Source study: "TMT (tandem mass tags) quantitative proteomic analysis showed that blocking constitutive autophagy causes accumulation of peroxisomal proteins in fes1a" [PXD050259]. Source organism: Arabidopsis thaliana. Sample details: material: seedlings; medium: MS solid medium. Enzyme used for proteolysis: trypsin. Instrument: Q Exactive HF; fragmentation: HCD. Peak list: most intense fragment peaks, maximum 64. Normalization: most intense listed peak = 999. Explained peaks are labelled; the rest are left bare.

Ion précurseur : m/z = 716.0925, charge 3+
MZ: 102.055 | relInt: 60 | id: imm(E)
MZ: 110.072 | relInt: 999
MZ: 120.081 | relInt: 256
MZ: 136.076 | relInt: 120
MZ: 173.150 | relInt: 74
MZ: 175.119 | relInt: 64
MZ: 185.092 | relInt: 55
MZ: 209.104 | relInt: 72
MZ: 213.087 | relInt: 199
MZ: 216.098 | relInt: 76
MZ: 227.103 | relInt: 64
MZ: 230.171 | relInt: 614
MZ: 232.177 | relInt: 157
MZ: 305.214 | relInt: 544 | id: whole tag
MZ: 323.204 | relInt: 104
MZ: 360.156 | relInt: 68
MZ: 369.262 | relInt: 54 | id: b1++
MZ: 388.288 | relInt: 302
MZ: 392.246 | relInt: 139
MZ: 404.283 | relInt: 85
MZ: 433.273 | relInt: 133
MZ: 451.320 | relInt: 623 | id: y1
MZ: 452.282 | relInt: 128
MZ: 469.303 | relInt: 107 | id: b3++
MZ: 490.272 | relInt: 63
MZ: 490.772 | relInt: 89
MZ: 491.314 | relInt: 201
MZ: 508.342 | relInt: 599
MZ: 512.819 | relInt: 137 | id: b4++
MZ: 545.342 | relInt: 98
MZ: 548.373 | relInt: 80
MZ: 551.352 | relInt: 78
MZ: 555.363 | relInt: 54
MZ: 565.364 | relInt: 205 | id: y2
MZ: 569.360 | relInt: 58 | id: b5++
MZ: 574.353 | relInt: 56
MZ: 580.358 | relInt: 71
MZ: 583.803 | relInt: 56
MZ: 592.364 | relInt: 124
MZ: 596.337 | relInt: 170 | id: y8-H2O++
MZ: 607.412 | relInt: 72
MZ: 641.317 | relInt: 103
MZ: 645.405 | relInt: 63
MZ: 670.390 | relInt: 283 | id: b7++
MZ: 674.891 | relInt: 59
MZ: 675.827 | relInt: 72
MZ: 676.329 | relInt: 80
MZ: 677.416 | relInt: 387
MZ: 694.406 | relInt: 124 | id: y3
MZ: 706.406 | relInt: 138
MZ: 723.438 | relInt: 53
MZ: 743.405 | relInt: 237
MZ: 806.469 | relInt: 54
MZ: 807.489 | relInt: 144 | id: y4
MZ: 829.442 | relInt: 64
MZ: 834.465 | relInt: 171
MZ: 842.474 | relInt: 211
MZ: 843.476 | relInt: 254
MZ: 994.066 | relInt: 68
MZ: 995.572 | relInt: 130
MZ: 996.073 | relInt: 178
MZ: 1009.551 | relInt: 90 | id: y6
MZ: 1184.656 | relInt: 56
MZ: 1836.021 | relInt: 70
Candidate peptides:
#1 (tmtpro)-K(tmtpro)AESISDLENK(tmtpro), near certain, 99%
Mods: a TMTpro tag on the N-terminus, a TMTpro tag on K1 and a TMTpro tag on K11
Chemical formula: C75[13C]21H163N17[15N]6O30
Calculated mass: 2145.2463 Da
Intensity explained: 25%
Bonds covered: 8 of 10
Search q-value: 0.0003
Precursor neutral mass: 2145.256 Da